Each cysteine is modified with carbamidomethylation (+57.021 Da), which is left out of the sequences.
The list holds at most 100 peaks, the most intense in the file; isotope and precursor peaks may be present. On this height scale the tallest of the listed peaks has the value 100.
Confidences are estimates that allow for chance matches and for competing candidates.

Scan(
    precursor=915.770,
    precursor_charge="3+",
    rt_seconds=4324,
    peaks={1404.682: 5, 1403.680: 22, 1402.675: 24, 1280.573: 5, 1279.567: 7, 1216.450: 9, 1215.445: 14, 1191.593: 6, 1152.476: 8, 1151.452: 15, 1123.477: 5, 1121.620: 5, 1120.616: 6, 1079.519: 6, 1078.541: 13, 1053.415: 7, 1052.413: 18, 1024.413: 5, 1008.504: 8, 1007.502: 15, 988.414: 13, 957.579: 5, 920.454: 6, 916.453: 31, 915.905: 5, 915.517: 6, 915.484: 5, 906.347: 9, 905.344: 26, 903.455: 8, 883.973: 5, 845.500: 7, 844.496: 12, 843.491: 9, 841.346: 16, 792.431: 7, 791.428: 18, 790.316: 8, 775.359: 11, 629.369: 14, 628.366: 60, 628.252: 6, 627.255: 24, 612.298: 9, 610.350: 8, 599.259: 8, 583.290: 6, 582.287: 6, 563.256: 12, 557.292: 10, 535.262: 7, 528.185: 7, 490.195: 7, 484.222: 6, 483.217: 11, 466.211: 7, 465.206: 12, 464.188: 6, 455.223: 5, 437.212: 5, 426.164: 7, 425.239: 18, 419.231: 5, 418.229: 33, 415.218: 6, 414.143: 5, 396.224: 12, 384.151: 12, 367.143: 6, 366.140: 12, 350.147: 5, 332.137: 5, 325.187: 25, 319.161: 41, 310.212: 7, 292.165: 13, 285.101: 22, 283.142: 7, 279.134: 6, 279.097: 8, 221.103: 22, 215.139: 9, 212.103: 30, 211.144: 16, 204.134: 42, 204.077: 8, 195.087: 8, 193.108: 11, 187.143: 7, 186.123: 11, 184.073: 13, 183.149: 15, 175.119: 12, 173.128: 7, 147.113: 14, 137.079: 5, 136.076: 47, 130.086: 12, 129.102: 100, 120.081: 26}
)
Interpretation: HM[+15.9949]ENVYDFYKPNLASEYPIVDGK
Estimated confidence: 0.99
Calculated mass: 2744.2792 Da
Explained intensity: 60%
Backbone bonds with an ion: 15 of 22
Neutral mass: 2744.288 Da
Order not shown by the fragments: H1-M2, Y9-L13, S15-E16, P18-I19
Ions assigned: 120.081 = imm. F; 129.102 = y1-H2O; 130.086 = y1-NH3; 136.076 = imm. Y; 137.079 = imm. Y iso1; 147.113 = y1; 186.123 = y2-H2O; 204.134 = y2; 221.103 = b2-CH4SO; 285.101 = b2; 310.212 = internal PIV; 319.161 = y3; 325.187 = internal PNL; 350.147 = b3-CH4SO; 396.224 = internal PNLA; 414.143 = b3; 418.229 = y4; 419.231 = y4 iso1; 425.239 = internal PIVD; 426.164 = internal YDF; 464.188 = b4-CH4SO; 490.195 = internal M[+15.9949]ENV; 528.185 = b4; 563.256 = b5-CH4SO; 599.259 = a5; 610.350 = y6-H2O; 612.298 = internal PNLASE; 627.255 = b5; 628.366 = y6; 629.369 = y6 iso1; 790.316 = b6; 791.428 = y7; 792.431 = y7 iso1; 841.346 = b7-CH4SO; 905.344 = b7; 906.347 = b7 iso1; 988.414 = b8-CH4SO; 1007.502 = y9; 1008.504 = y9 iso1; 1024.413 = a8; 1052.413 = b8; 1053.415 = b8 iso1; 1078.541 = y10; 1279.567 = b10-CH4SO; 1280.573 = b10-CH4SO iso1

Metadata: The sample analysed here came from Homo sapiens. Fragmentation technique: HCD.